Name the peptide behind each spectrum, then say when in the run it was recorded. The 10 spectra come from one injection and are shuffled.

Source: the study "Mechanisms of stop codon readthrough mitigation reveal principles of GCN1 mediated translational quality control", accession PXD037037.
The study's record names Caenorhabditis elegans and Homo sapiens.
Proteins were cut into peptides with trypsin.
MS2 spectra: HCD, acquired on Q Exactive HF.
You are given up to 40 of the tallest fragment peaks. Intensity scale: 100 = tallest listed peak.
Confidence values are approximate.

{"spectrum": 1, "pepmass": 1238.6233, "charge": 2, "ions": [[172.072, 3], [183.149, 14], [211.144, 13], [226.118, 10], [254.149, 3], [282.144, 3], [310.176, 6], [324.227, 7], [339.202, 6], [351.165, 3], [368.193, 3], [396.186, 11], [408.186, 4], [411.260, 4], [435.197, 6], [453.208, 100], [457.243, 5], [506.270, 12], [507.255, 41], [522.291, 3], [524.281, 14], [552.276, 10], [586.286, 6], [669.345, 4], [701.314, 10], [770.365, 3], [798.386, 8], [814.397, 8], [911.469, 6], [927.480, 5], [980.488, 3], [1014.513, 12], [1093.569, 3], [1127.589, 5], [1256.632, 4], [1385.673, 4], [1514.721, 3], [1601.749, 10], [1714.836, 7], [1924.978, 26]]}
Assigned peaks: b5 = 453.208; y16 = 1924.978; a6 = 524.281; internal-PI-CO = 183.149; internal-PI = 211.144; y8 = 1014.513; b4 = 396.186; b6 = 552.276; y5 = 701.314; y13 = 1601.749; y6 = 814.397; internal-PIL = 324.227; y14 = 1714.836; y4 = 586.286; b5-H2O = 435.197; y2 = 310.176; y7 = 927.480; y9 = 1127.589; y3 = 457.243; y10 = 1256.632; y11 = 1385.673; internal-PILSEE = 669.345; internal-PILS = 411.260; b3 = 282.144; y12 = 1514.721; a3 = 254.149; a4 = 368.193; internal-NG = 172.072
Putative IDs:
1. (pyro)-QGLNGVPILSEEELSLLDEFYK [almost certain, 99%]
Recorded at 134.4 min

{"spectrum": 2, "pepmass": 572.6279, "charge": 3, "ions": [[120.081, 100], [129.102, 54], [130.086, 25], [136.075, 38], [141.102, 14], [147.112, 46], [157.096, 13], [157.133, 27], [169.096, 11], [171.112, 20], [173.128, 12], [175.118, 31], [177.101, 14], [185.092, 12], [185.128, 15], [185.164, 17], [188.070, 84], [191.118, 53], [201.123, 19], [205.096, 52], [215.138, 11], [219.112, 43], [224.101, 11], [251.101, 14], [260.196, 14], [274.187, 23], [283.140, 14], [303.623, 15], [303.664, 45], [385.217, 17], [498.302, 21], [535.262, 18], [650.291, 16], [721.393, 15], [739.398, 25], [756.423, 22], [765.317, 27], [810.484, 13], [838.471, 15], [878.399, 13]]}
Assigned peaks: b2-NH3(2+) = 120.081; y1 = 175.118; y6 = 765.317; b7 = 739.398; b4 = 498.302; y4 = 535.262; b3 = 385.217; y5 = 650.291; b8 = 838.471; b7-H2O = 721.393; a8 = 810.484; y7 = 878.399
Putative IDs:
1. RVEIPGSVLDDLC(cam)SR [almost certain, 99%]
Recorded at 80.9 min

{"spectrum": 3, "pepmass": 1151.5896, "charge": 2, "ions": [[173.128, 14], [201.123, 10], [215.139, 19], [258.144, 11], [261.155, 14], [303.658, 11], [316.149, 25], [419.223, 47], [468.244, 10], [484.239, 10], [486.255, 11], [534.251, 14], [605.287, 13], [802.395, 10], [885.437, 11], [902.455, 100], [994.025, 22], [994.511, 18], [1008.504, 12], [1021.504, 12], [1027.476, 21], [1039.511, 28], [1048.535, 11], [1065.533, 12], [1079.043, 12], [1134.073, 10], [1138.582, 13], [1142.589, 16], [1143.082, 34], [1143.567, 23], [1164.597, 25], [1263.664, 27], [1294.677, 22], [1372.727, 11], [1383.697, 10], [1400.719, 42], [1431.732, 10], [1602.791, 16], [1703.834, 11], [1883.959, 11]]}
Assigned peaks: y9 = 902.455; y4 = 419.223; b14 = 1400.719; precursor-NH3(2+) = 1143.082; y10 = 1039.511; b13 = 1263.664; b12 = 1164.597; b3 = 316.149; y20(2+) = 994.025; y13 = 1294.677; internal-LT = 215.139; y16 = 1602.791; precursor-H2O(2+) = 1142.589; a2 = 173.128; y5 = 534.251; y2 = 261.155; y6 = 605.287; y11 = 1138.582; b21(2+) = 1021.504; b10 = 1008.504; b11 = 1065.533; a14 = 1372.727; b5 = 486.255; y17 = 1703.834; y9-NH3 = 885.437; b19 = 1883.959; internal-PSLAD = 484.239; y14 = 1431.732; b5-H2O = 468.244; b14-NH3 = 1383.697; b2 = 201.123
Putative IDs:
1. TVDLGLTGNHGVVHPSLADSANK [almost certain, 99%]
Recorded at 62.2 min

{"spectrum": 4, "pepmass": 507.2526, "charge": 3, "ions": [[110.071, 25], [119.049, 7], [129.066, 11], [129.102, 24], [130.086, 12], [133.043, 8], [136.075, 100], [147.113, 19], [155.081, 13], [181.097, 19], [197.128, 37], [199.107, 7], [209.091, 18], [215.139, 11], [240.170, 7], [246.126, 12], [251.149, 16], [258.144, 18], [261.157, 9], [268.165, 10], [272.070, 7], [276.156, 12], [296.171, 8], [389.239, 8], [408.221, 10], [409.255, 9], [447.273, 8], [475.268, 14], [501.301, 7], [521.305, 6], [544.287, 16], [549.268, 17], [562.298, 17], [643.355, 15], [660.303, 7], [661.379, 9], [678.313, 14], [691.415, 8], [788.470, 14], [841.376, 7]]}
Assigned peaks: imm Y = 136.075; imm H = 110.071; y1-H2O = 129.102; y1 = 147.113; y2-H2O = 258.144; b5-H2O = 562.298; y4 = 549.268; internal-LH = 251.149; y5 = 678.313; b4-H2O = 475.268; y1-NH3 = 130.086; y2 = 276.156; a2 = 215.139; y3 = 389.239; imm C(cam) = 133.043; y6 = 841.376; y5-H2O = 660.303
Putative IDs:
1. EILHSVYEC(cam)IEK [almost certain, 99%]
Likely interfering peptide: EPPGLIFNK (2+, m/z 507.78): y2 = 261.157; y3 = 408.221; y4 = 521.305; y6 = 691.415; y7 = 788.470
Recorded at 62.1 min

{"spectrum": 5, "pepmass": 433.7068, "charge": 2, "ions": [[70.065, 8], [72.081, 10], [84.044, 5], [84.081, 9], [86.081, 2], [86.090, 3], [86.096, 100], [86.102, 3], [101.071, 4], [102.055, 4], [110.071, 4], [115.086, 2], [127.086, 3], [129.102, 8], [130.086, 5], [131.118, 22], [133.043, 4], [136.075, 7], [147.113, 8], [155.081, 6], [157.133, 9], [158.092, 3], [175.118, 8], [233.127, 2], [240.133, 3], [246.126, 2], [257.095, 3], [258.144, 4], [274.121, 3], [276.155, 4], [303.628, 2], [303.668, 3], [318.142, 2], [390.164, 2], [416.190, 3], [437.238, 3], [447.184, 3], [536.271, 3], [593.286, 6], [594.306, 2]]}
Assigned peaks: imm L/I = 86.096; imm K-NH3 = 84.081; y1-H2O = 129.102; y1 = 147.113; imm P = 70.065; imm Y = 136.075; y5 = 593.286; internal-GP = 155.081; imm E-H2O = 84.044; y1-NH3 = 130.086; imm E = 102.055; y2-H2O = 258.144; imm C(cam) = 133.043; y2 = 276.155; y4 = 536.271; internal-GP-CO = 127.086; b2 = 274.121; internal-GPYE = 447.184; a2 = 246.126; internal-GPY = 318.142; internal-PYE = 390.164
Putative IDs:
1. LC(cam)GPYEK [highly likely, 95%]
Recorded at 20.8 min

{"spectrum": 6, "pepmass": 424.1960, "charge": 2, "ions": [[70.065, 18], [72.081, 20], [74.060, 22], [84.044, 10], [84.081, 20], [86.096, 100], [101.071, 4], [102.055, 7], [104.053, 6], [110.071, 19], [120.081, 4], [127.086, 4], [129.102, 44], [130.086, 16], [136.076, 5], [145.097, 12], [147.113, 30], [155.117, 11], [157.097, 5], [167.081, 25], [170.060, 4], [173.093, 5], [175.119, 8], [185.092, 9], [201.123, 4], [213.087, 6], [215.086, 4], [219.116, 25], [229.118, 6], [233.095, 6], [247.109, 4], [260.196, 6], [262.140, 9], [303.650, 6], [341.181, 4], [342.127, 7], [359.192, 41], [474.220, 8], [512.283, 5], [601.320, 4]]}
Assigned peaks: imm L/I = 86.096; y1-H2O = 129.102; y3 = 359.192; y1 = 147.113; imm K-NH3 = 84.081; imm P = 70.065; y1-NH3 = 130.086; imm E-H2O = 84.044; y2 = 262.140; internal-DP-CO = 185.092; y4 = 474.220; a1 = 102.055; internal-ID = 229.118; a2 = 233.095; imm M = 104.053; internal-DP = 213.087; internal-ID-CO = 201.123; y3-H2O = 341.181
Putative IDs:
1. EMIDPDK [highly likely, 95%]
Recorded at 24.4 min

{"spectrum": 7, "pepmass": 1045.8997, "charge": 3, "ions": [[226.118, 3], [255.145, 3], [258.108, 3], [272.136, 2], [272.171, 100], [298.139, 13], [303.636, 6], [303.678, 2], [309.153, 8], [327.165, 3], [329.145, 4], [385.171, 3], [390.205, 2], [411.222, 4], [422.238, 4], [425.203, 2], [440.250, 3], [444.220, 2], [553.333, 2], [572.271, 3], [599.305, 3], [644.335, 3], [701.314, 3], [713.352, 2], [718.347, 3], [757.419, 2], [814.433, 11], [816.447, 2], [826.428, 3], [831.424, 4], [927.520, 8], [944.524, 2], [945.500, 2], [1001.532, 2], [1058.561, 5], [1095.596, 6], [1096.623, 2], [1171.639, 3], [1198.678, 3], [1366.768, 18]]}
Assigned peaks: y2 = 272.171; y14 = 1366.768; internal-PAE = 298.139; y8 = 814.433; y9 = 927.520; b10 = 1058.561; b7 = 831.424; internal-PAEI = 411.222; b3 = 329.145; b11 = 1171.639; y6 = 644.335; internal-PAG = 226.118; y2-NH3 = 255.145; y12 = 1198.678; b6-NH3 = 701.314; internal-PAGTI = 440.250; internal-PAGT = 327.165; b2 = 258.108; b6 = 718.347; internal-SPAE = 385.171; b5-NH3 = 572.271; internal-PAGTIL = 553.333; b4-NH3 = 425.203; y4 = 444.220; internal-IFE = 390.205; b9 = 1001.532; y7 = 757.419
Putative IDs:
1. QEAIFELLGGITSPAEIPAGTILGLTVGDPR [almost certain, 99%]
Recorded at 133.8 min

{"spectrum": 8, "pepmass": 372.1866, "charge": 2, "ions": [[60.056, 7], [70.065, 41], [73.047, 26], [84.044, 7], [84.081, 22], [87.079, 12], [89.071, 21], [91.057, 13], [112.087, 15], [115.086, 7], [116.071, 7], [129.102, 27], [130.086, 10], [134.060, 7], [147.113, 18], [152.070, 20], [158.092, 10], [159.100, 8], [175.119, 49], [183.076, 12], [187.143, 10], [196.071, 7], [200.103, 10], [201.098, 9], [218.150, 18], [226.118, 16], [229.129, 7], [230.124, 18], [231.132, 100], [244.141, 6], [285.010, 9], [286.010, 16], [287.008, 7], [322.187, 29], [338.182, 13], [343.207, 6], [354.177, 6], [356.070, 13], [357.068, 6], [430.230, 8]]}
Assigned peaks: imm P = 70.065; y1-H2O = 129.102; imm K-NH3 = 84.081; y1 = 147.113; y2 = 218.150; b2-NH3 = 183.076; b2 = 200.103; y1-NH3 = 130.086; y4 = 430.230; imm Q-NH3 = 84.044
Putative IDs:
1. AQNPDAK [highly likely, 95%]
Recorded at 0.0 min

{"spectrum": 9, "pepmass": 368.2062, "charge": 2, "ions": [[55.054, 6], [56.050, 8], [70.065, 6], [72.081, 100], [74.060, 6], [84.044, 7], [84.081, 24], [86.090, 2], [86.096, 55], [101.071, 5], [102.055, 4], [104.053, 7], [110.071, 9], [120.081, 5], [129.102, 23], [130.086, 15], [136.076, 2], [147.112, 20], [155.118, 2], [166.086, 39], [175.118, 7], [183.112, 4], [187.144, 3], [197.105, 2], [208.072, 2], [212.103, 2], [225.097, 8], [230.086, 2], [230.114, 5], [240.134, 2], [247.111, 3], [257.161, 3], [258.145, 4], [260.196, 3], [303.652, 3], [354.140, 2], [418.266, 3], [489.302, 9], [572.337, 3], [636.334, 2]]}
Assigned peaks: imm V = 72.081; imm L/I = 86.096; imm K-NH3 = 84.081; y1-H2O = 129.102; y1 = 147.112; y1-NH3 = 130.086; y5 = 489.302; imm M = 104.053; imm T = 74.060; internal-AGT = 230.114; b2-CH4SO = 183.112; y2 = 260.196; y4 = 418.266; y6-CH4SO = 572.337; b2 = 247.111; y6 = 636.334; internal-AGT-H2O = 212.103
Putative IDs:
1. VM(ox)AGTLK [almost certain, 98%]
Recorded at 14.5 min

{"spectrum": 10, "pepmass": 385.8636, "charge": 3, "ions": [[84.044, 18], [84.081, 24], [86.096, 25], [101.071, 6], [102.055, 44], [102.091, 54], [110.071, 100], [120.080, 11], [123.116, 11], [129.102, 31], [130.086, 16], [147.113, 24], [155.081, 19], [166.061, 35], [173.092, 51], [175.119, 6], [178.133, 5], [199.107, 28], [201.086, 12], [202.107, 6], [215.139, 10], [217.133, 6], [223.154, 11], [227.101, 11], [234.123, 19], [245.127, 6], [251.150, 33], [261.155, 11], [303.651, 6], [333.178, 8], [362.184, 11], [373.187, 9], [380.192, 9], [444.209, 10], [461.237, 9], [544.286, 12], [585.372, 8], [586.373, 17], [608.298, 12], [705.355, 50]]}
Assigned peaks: imm H = 110.071; a2 = 173.092; y6 = 705.355; imm E = 102.055; internal-IH = 251.150; y1-H2O = 129.102; imm L/I = 86.096; imm K-NH3 = 84.081; y1 = 147.113; imm E-H2O = 84.044; y1-NH3 = 130.086; y5 = 608.298; b2 = 201.086; imm F = 120.080; internal-IH-CO = 223.154; y9(3+) = 362.184; y4-NH3 = 444.209; precursor-NH3(3+) = 380.192; internal-PFQ = 373.187; y4 = 461.237; y3 = 333.178; internal-PF-CO = 217.133; internal-PF = 245.127; imm Q = 101.071
Putative IDs:
1. AEIHPFQGEK [almost certain, 99%]
Recorded at 26.5 min